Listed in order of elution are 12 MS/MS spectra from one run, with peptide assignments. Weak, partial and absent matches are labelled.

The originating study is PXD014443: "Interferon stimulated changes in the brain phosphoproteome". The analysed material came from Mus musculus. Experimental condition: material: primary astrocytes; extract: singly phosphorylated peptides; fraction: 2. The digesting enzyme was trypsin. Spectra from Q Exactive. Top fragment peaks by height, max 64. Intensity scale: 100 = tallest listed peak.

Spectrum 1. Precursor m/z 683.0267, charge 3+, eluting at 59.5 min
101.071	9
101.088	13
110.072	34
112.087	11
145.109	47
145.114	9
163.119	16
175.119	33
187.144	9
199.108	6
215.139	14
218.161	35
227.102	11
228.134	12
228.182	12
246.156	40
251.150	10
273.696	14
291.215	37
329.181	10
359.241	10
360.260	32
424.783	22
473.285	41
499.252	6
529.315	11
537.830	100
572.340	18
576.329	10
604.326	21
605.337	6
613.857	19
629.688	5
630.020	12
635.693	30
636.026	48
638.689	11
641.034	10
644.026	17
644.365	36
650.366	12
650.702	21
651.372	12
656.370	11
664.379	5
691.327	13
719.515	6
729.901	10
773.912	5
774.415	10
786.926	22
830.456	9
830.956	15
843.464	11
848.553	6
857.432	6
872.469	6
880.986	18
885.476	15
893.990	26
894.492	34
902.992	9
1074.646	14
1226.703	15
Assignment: [iTRAQ4plex]-TLNMTTS[Phospho]PEEK[iTRAQ4plex]RK[iTRAQ4plex]
Probability correct: 98%
Chemical formula: C75[13C]9H148N22[15N]3O29PS
Precursor mass error: +1.8 ppm
Order taken from the database: T5-S7, P8-E9, K11-R12
Explained peaks:
imm R-NH3 112.087
whole tag 145.109
a1 218.161
b1 246.156
y1 291.215
b2 359.241
y3++ 360.260
y4++ 424.783
b3 473.285
y6-NH3++ 529.315
y6++ 537.830
y7-H3PO4++ 572.340
a4 576.329
b4 604.326
parent-H3PO4+++ 650.366
parent-H3PO4+++ isotope 650.702
y3 719.515
y4 848.553
y6 1074.646

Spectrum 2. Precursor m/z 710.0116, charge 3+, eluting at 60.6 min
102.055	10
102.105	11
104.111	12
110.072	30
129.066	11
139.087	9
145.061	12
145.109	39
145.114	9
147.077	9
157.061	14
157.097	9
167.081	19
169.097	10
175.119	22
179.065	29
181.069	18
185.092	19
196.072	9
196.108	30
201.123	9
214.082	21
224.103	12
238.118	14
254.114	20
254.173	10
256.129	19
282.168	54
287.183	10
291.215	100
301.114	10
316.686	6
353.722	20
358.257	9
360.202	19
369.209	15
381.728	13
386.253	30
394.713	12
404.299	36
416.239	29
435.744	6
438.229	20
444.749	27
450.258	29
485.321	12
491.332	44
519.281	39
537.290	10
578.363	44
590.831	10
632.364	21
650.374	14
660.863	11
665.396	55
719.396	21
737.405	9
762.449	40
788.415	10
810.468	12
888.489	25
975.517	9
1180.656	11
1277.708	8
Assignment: [iTRAQ4plex]-HPASLSSSGSSGS[Phospho]PSSSIK[iTRAQ4plex]
Probability correct: 95%
Chemical formula: C79[13C]6H143N24[15N]2O35P
Precursor mass error: +1.9 ppm
Order taken from the database: P2-A3, S7-S13
Explained peaks:
imm H 110.072
internal-SG 145.061
whole tag 145.109
internal-PS-CO 157.097
internal-PS-H2O 167.081
internal-PA 169.097
internal-PS 185.092
internal-SL 201.123
internal-PAS-H2O 238.118
a1 254.173
internal-PAS 256.129
b1 282.168
y1 291.215
b5-H2O++ 316.686
b6-H2O++ 360.202
b6++ 369.209
y6++ 381.728
y2 404.299
y7-H3PO4++ 416.239
y8-H3PO4++ 444.749
b3 450.258
y3 491.332
b4-H2O 519.281
b4 537.290
y4 578.363
b5-H2O 632.364
b5 650.374
y5 665.396
b6-H2O 719.396
b6 737.405
y6 762.449
y8-H3PO4 888.489
y9-H3PO4 975.517

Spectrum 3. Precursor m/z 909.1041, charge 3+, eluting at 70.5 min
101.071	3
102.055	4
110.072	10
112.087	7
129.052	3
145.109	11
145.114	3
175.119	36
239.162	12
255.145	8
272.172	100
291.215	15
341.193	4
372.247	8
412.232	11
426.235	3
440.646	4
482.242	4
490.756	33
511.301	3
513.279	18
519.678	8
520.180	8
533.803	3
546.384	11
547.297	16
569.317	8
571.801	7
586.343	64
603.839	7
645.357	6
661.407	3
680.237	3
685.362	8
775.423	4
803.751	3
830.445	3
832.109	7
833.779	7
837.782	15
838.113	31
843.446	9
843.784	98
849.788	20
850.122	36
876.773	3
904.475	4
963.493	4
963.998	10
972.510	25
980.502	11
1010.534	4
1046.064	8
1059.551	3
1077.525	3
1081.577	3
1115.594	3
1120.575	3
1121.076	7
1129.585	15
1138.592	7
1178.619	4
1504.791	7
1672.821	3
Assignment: [iTRAQ4plex]-ARVDHGAEIITQS[Phospho]PSRSSVAS[Phospho]PR
Probability correct: 60%
Runners-up: [iTRAQ4plex]-ARVDHGAEIIT[Phospho]QSPSRSSVAS[Phospho]PR (35%)
The site of the modification is ambiguous.
Explained peaks for the first candidate:
imm Q 101.071
imm E 102.055
imm H 110.072
imm R-NH3 112.087
whole tag 145.109
y1 175.119
y2-NH3 255.145
y2 272.172
y3-H3PO4 341.193
b2 372.247
y4-H3PO4 412.232
b7++ 426.235
b8-NH3++ 482.242
b8++ 490.756
y5-H3PO4 511.301
y10-H3PO4++ 513.279
b9++ 547.297
b4-NH3 569.317
b4 586.343
b10++ 603.839
b11-H2O++ 645.357
y7-H3PO4 685.362
b8 980.502
b13-H3PO4 1504.791

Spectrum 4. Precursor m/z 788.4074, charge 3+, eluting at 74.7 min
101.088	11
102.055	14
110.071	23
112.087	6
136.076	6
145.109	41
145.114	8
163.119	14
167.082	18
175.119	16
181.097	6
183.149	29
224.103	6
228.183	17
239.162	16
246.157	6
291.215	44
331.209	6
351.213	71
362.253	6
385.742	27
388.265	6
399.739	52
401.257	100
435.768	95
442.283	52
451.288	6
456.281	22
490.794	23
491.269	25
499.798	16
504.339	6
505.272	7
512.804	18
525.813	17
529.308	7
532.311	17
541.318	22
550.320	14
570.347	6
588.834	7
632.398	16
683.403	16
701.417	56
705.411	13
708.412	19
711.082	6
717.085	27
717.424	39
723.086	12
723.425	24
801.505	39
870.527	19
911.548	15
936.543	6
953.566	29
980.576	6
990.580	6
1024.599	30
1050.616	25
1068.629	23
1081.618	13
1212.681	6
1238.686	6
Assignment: [iTRAQ4plex]-SK[iTRAQ4plex]QS[Phospho]PISTPTS[Phospho]PGSLRK[iTRAQ4plex]
Probability correct: 99%
Chemical formula: C87[13C]9H169N26[15N]3O35P2
Precursor mass error: -0.9 ppm
Order taken from the database: S1-K2, S4-I6, S7-S11, P12-R16
Explained peaks:
imm R-NH3 112.087
whole tag 145.109
y1 291.215
b4-H3PO4++ 351.213
b5-H3PO4++ 399.739
y6++ 401.257
y7-H3PO4++ 435.768
b6-H3PO4++ 456.281
b7-H3PO4++ 499.798
b2 504.339
b6++ 505.272
b8-H3PO4++ 550.320
b3 632.398
b4-H3PO4 701.417
y6 801.505
y7-H3PO4 870.527
y9-H3PO4 1068.629

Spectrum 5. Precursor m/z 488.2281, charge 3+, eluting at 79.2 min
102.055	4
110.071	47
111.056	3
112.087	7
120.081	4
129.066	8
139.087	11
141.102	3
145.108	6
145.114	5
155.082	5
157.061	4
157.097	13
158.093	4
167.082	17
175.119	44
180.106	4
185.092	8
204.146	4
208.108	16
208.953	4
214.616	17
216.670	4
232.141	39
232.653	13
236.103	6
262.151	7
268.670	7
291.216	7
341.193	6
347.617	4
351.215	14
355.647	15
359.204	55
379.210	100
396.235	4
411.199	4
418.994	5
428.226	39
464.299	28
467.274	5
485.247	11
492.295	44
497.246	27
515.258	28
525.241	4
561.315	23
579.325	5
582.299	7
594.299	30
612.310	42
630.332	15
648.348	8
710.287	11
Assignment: [iTRAQ4plex]-SFISSSPSS[Phospho]PSR
Probability correct: 98%
Chemical formula: C56[13C]3H96N16[15N]O24P
Precursor mass error: +0.1 ppm
Order taken from the database: P7-S9
Explained peaks:
imm R-NH3 112.087
imm F 120.081
whole tag 145.108
internal-SP-CO 157.097
y1-NH3 158.093
internal-SP-H2O 167.082
y1 175.119
y3++ 180.106
internal-SP 185.092
a1 204.146
y4-H3PO4++ 214.616
b1 232.141
y2 262.151
y3-H2O 341.193
a2 351.215
y6++ 355.647
y3 359.204
b2 379.210
y4-H3PO4 428.226
a3 464.299
b3 492.295
y5-H3PO4 515.258
b4-H2O 561.315
b4 579.325
y6-H3PO4 612.310
b5-H2O 648.348
y6 710.287

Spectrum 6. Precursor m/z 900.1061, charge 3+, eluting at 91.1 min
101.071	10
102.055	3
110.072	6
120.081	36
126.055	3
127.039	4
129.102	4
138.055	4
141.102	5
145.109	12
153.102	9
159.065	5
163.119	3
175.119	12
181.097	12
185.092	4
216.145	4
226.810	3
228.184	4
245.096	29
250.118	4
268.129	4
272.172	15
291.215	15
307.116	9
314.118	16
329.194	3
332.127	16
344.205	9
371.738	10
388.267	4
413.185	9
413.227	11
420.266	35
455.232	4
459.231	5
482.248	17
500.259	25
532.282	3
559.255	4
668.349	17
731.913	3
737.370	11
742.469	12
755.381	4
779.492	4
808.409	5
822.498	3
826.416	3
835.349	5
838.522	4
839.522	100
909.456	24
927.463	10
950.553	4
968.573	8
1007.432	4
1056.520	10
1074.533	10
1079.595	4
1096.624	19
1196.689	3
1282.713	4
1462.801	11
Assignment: [iTRAQ4plex]-AQS[Phospho]SPASATFPM[Oxidation]SVQEPPTK[iTRAQ4plex]PR
Probability correct: 50%
Runners-up: [iTRAQ4plex]-AQSS[Phospho]PASATFPM[Oxidation]SVQEPPTK[iTRAQ4plex]PR (45%)
The site of the modification is ambiguous.
Explained peaks for the first candidate:
imm Q 101.071
imm E 102.055
imm F 120.081
whole tag 145.109
y1 175.119
internal-SP 185.092
b1 216.145
internal-PM[Oxidation] 245.096
y2 272.172
internal-PM[Oxidation]S-H2O 314.118
internal-PM[Oxidation]S 332.127
b2 344.205
y5++ 371.738
b3-H3PO4 413.227
y6++ 420.266
b4-H3PO4 500.259
internal-PM[Oxidation]SVQ 559.255
b6-H3PO4 668.349
y5 742.469
b7-H3PO4 755.381
y6-NH3 822.498
b8-H3PO4 826.416
b7-H2O 835.349
y6 839.522
b9-H3PO4 927.463
y7-H2O 950.553
y7 968.573
b9-H2O 1007.432
b10-H3PO4 1074.533
y8-NH3 1079.595
y8 1096.624
y10 1282.713

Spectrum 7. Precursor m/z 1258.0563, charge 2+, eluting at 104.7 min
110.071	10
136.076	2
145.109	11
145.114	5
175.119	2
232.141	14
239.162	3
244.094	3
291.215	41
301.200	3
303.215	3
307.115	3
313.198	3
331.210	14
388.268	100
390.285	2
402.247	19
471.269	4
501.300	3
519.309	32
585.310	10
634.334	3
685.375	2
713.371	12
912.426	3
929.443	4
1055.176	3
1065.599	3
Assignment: [iTRAQ4plex]-SVAS[Phospho]NQSEM[Oxidation]EYSSLQDMPK[iTRAQ4plex]
Probability correct: 95%
Chemical formula: C95[13C]6H164N25[15N]2O41PS2
Precursor mass error: +3.2 ppm
Order taken from the database: S4-Q15
Explained peaks:
imm Y 136.076
whole tag 145.109
b1 232.141
internal-QD 244.094
y1 291.215
a2 303.215
b2-H2O 313.198
b2 331.210
y2 388.268
b3 402.247
b4-H3PO4 471.269
y3-H2O 501.300
y3 519.309
b5-H3PO4 585.310
y4 634.334
b6-H3PO4 713.371
b8-H3PO4 929.443

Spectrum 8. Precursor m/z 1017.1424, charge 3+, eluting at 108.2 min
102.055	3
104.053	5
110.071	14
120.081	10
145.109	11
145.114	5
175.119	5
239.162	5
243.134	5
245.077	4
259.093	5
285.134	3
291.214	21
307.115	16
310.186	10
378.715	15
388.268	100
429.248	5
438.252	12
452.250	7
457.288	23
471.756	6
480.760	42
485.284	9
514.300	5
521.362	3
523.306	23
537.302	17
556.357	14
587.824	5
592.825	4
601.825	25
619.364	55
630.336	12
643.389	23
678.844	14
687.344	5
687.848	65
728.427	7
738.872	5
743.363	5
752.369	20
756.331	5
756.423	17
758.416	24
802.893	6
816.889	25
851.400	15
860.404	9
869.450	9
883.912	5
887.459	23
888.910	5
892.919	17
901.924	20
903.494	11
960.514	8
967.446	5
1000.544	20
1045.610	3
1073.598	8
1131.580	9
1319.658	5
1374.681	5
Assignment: [iTRAQ4plex]-SK[iTRAQ4plex]DHFGLEGDEESTMLEDSVS[Phospho]PK[iTRAQ4plex]
Probability correct: 99%
Chemical formula: C118[13C]9H202N30[15N]3O49PS
Precursor mass error: +1.7 ppm
Order taken from the database: S1-D3, T14-S21
Explained peaks:
imm E 102.055
imm M 104.053
imm H 110.071
imm F 120.081
whole tag 145.109
internal-LE 243.134
internal-DE 245.077
internal-EE 259.093
internal-HF 285.134
y1 291.214
b3++ 310.186
b4++ 378.715
y2 388.268
b5++ 452.250
y3-H3PO4 457.288
b6-H2O++ 471.756
b6++ 480.760
b7++ 537.302
y4-H3PO4 556.357
b8++ 601.825
b3 619.364
b9++ 630.336
y5-H3PO4 643.389
b10-H2O++ 678.844
b10++ 687.848
a4 728.427
b11-H2O++ 743.363
b11++ 752.369
b4 756.423
y6-H3PO4 758.416
b12++ 816.889
b13-H2O++ 851.400
b13++ 860.404
y7-H3PO4 887.459
b14-H2O++ 901.924
b5 903.494
b6 960.514
b15-H2O++ 967.446
y8-H3PO4 1000.544
b7 1073.598
y9-H3PO4 1131.580
y11-H3PO4 1319.658
b10 1374.681

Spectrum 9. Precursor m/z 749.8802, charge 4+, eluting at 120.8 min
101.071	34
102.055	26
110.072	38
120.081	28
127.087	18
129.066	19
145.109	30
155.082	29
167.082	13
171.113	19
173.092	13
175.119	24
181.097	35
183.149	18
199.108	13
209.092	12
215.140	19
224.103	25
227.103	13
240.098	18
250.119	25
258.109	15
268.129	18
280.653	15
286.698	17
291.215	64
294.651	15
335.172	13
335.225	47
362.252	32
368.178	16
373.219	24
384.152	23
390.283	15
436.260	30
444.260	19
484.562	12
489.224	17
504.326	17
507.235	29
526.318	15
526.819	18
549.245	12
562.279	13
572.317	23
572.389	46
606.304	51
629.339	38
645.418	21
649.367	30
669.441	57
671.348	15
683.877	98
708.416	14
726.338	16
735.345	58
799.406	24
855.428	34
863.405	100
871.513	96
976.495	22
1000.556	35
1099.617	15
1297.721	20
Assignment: [iTRAQ4plex]-NM[Oxidation]TVEQLLTGSPTS[Phospho]PTVEPEK[iTRAQ4plex]PTR
Probability correct: 90%
Runners-up: [iTRAQ4plex]-NM[Oxidation]TVEQLLTGS[Phospho]PTSPTVEPEK[iTRAQ4plex]PTR (5%)
The site of the modification is ambiguous.
Chemical formula: C119[13C]6H211N32[15N]2O46PS
Precursor mass error: +3.3 ppm
Order taken from the database: N1-T3, L8-S14, P15-T16, P19-E20, P22-T23
Explained peaks for the first candidate:
imm Q 101.071
imm E 102.055
whole tag 145.109
y1 175.119
y3 373.219
y6++ 436.260
b3-H2O 489.224
b3 507.235
b4 606.304
y4 645.418
y10++ 649.367
b5-CH4SO 671.348
y11-H3PO4++ 683.877
b5 735.345
b6-CH4SO 799.406
b6 863.405
y6 871.513
b7 976.495
y7 1000.556
y8 1099.617
y10 1297.721

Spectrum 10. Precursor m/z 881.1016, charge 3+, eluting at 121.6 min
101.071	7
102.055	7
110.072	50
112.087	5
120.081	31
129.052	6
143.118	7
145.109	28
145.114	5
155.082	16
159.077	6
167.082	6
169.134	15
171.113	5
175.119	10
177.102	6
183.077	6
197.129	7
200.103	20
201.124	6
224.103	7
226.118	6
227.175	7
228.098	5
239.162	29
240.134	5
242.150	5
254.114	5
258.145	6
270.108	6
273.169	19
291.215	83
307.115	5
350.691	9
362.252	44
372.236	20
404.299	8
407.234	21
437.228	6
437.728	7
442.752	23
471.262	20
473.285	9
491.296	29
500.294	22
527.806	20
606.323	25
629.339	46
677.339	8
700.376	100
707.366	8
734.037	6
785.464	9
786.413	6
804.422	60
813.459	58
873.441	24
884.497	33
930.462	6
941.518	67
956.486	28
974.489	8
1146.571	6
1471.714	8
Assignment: [iTRAQ4plex]-QVQEAIAGISSAAQATS[Phospho]PTDEAK[iTRAQ4plex]
Probability correct: 98%
Chemical formula: C102[13C]6H182N29[15N]2O43P
Precursor mass error: -2.2 ppm
Order taken from the database: I9-S17
Explained peaks:
imm Q 101.071
imm E 102.055
internal-GI-CO 143.118
whole tag 145.109
internal-SA 159.077
internal-GI 171.113
internal-AQ 200.103
internal-IS 201.124
internal-GIS-H2O 240.134
internal-IAG 242.150
internal-GIS 258.145
b1 273.169
y1 291.215
y2 362.252
b2 372.236
y7-H3PO4++ 437.228
y3-H2O 473.285
y3 491.296
b3 500.294
y4 606.323
b4 629.339
b5 700.376
y5 707.366
a6 785.464
y6-H2O 786.413
y6 804.422
b6 813.459
y7-H3PO4 873.441
b7 884.497
b8 941.518
y8-H3PO4 974.489

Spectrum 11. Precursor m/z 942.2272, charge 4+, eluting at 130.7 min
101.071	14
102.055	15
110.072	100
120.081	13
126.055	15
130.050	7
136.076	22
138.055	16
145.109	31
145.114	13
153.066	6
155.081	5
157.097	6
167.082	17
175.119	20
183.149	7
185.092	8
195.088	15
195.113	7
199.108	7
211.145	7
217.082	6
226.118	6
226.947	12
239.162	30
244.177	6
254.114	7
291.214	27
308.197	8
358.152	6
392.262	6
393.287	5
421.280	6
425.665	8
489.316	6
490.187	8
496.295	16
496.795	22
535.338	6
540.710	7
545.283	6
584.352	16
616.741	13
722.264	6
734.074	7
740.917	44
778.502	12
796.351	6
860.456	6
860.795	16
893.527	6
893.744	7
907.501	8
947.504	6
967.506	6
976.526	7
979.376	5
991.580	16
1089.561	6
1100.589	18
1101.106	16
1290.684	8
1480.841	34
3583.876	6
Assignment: [iTRAQ4plex]-VASLS[Phospho]PART[Phospho]PPASLYHGYLPENGVLRPEPTK[iTRAQ4plex]
Probability correct: 80%
Runners-up: [iTRAQ4plex]-VAS[Phospho]LSPART[Phospho]PPASLYHGYLPENGVLRPEPTK[iTRAQ4plex] (10%)
The site of the modification is ambiguous.
Explained peaks for the first candidate:
imm E 102.055
imm H 110.072
imm Y 136.076
whole tag 145.109
b1 244.177
y1 291.214
internal-YHG 358.152
y2 392.262
y3 489.316
b9-H3PO4++ 545.283
b5-H3PO4 584.352
y12++ 740.917
y22+++ 860.456
y22+++ isotope 860.795
y15++ 907.501
b9-H3PO4 1089.561

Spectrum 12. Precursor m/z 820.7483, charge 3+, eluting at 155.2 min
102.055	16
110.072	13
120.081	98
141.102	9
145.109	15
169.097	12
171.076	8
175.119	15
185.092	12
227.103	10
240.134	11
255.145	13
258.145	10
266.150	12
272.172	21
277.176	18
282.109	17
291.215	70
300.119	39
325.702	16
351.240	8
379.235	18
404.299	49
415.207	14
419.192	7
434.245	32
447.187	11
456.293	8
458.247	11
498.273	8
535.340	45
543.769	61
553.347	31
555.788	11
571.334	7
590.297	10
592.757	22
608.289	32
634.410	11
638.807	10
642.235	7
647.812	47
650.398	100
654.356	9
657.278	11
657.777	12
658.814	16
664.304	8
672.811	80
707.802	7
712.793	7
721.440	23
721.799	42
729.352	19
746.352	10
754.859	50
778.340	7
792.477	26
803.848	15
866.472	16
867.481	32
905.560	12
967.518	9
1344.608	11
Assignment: [iTRAQ4plex]-S[Phospho]NSGRELTDEEILASVMIK[iTRAQ4plex]
Probability correct: 45%
Runners-up: [iTRAQ4plex]-SNS[Phospho]GRELTDEEILASVMIK[iTRAQ4plex] (35%); [iTRAQ4plex]-SNSGRELT[Phospho]DEEILASVMIK[iTRAQ4plex] (20%)
The site of the modification is ambiguous.
Explained peaks for the first candidate:
imm E 102.055
whole tag 145.109
internal-ASV-H2O 240.134
internal-ASV 258.145
y1 291.215
y2 404.299
b3-H3PO4 415.207
y3 535.340
b9-H3PO4++ 543.769
b9++ 592.757
b10-H3PO4++ 608.289
y4 634.410
b10++ 657.278
b10++ isotope 657.777
b11-H3PO4++ 672.811
b11-H2O++ 712.793
y5 721.440
b11++ 721.799
b12-H3PO4++ 729.352
b12++ 778.340
y6 792.477
y7 905.560
b11-H3PO4 1344.608